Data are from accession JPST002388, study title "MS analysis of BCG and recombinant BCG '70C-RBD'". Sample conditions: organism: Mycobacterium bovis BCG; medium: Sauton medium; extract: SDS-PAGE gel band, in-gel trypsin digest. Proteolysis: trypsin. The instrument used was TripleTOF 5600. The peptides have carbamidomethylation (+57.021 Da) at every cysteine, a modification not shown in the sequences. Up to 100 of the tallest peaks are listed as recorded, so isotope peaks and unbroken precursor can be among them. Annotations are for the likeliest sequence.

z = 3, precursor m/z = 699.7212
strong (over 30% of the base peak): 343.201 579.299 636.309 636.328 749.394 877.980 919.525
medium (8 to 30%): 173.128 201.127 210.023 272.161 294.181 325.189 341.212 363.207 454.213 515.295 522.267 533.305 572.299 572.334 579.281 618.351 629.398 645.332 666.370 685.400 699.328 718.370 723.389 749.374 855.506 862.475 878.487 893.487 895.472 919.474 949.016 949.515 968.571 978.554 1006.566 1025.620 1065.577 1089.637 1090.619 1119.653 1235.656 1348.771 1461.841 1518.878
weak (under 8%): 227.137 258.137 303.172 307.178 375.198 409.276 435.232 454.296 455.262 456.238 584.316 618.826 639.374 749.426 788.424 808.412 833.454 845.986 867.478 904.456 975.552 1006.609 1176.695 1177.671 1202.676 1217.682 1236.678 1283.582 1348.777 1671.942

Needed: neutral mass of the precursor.
2096.142 Da; that is (m/z − 1.00728) times 3.

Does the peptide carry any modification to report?
Yes, the peptide carries oxidation on M20.

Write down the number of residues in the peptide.
Residue count: 21.

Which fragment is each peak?
| m/z | ion |
|---|---|
| 173.128 | a2 |
| 201.127 | b2 |
| 272.161 | b3 |
| 294.181 | int PPV |
| 325.189 | b4-H2O |
| 341.212 | int LGLG |
| 343.201 | b4 |
| 375.198 | y7++ |
| 435.232 | y3 |
| 454.213 | int PPVC |
| 515.295 | y5-CH4SO |
| 522.267 | y4 |
| 579.299 | y5 |
| 618.351 | b7-H2O |
| 636.309 | y6 |
| 666.370 | int PPVCVL |
| 685.400 | y7-CH4SO |
| 749.394 | y7 |
| 845.986 | y17-CH4SO++ |
| 855.506 | y9-CH4SO |
| 862.475 | y8 |
| 867.478 | a9 |
| 877.980 | y17++ |
| 878.487 | y17++ 13C |
| 895.472 | b9 |
| 919.525 | y9 |
| 949.016 | y19++ |
| 949.515 | y19++ 13C |
| 968.571 | y10-CH4SO |
| 1065.577 | b11 |
| 1089.637 | y11 |
| 1202.676 | y12 |
| 1217.682 | b13-H2O |
| 1235.656 | b13 |
| 1236.678 | b13 13C |
| 1348.771 | b14 |
| 1461.841 | b15 |
| 1518.878 | b16 |

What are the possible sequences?
1. TVAAPPVCVLGLGLIGGSIM(ox)R, 0.99

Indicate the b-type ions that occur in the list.
b2, b3, b4, b9, b11, b13, b14, b15 and b16.

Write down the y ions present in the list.
y3, y4, y5, y6, y7, y8, y9, y11, y12, y17 and y19.